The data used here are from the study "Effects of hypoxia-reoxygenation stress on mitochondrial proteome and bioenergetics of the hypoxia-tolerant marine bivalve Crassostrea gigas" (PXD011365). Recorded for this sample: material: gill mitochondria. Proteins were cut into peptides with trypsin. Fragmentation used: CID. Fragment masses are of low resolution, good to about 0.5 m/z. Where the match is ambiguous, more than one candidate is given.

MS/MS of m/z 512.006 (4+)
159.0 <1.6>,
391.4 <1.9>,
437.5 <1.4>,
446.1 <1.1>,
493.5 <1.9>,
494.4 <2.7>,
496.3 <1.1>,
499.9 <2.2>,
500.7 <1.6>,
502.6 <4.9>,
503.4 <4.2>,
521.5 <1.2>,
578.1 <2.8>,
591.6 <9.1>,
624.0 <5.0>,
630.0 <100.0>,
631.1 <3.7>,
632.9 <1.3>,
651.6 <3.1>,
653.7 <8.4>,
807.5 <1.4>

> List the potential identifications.
- SADSNRLFLMEYDDIKK 99%

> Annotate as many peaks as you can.
630.0 → y(15)^3
591.6 → y(14)^3
653.7 → y(16)^3
502.6 → b(9)^2
651.6 → y(10)^2
578.1 → y(9)^2

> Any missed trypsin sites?
missed=2; after R6 and K16.

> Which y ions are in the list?
y9, y10, y14, y15 and y16.

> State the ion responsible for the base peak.
The m/z 630.0 peak is y(15)^3, meaning the last 15 residues (DSNRLFLMEYDDIKK), charge 3+.

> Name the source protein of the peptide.
protein-tyrosine-phosphatase (A0A8W8J8L1), residues 838 to 854; the same sequence is also encoded elsewhere (other genes: 2).